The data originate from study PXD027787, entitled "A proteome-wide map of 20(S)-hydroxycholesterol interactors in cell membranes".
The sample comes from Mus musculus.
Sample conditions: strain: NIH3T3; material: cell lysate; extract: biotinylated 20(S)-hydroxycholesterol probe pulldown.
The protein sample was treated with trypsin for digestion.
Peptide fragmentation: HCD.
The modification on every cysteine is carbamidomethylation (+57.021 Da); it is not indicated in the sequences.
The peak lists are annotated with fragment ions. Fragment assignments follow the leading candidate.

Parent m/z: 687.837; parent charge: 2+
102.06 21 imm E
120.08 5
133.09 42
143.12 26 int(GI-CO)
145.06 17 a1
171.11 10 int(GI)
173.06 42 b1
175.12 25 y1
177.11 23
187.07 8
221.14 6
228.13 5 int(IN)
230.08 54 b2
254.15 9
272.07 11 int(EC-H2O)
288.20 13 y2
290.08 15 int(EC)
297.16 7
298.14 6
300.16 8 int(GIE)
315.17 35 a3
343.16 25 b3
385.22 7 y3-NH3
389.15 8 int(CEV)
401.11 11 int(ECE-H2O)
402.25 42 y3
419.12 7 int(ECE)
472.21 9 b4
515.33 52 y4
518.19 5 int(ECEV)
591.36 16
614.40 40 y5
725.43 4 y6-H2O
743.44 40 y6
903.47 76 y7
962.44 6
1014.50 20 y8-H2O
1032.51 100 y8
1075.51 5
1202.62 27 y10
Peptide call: (+43.01)-EGIECEVINLR
Match confidence: 90%
Chemical formula: C56H95N17O21S
Explained intensity: 85%
Cleavages seen: 10 of 10
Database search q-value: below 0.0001
Protein match: Pyruvate dehydrogenase E1 component subunit beta, mitochondrial (Pdhb, Q9D051)
Location: 259-269
Organism: Mus musculus
Observed mass: 1373.659 Da